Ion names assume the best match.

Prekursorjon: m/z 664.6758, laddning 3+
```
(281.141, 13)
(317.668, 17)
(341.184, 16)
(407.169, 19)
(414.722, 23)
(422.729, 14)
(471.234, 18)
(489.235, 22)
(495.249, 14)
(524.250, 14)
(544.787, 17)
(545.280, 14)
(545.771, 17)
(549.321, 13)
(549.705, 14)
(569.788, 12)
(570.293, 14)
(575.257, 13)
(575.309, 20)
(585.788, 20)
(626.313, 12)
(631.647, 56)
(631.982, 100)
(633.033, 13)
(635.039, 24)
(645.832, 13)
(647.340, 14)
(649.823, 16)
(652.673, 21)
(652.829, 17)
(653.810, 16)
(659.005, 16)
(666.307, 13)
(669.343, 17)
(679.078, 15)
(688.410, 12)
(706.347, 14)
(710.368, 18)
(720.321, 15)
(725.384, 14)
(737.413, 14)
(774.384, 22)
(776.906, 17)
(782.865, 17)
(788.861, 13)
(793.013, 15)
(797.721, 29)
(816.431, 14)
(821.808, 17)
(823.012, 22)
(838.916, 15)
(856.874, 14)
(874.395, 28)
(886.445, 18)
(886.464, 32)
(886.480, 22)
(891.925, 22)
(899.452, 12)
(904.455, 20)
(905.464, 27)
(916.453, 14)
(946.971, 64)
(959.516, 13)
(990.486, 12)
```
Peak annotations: y5 575.31 | y8 +TDI 904.46 | y16²⁺ 946.97 | b8 959.52 | b9²⁺ +E 544.79 | b11²⁺ +TD 652.83 | y8-H2O 886.45 | b7-H2O²⁺ 414.72 | p-NH3³⁺ 659.01
Top hit: VPYKKDDIETDIEELGK, fairly high, 90%
Modifications: none; Molecular formula: C88H142N20O32; Error: -2.2 ppm; Intensity explained: 17%; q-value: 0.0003; From protein: Diaminopimelate decarboxylase (lysA, A0ABY0LP54); Residues the ladder does not order: P2-I8, T10-D11, E13-K17

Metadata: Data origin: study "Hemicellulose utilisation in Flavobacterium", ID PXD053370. Taxon: Flavobacterium sp. F52. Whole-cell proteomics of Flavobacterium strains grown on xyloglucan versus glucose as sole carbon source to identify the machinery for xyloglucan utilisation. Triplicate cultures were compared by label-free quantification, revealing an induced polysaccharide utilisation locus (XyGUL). The sample: strain: DSM2064 (UW101); material: whole cells; medium: minimal A medium with xyloglucan. Proteins were subjected to digestion with trypsin. Run on Orbitrap Fusion.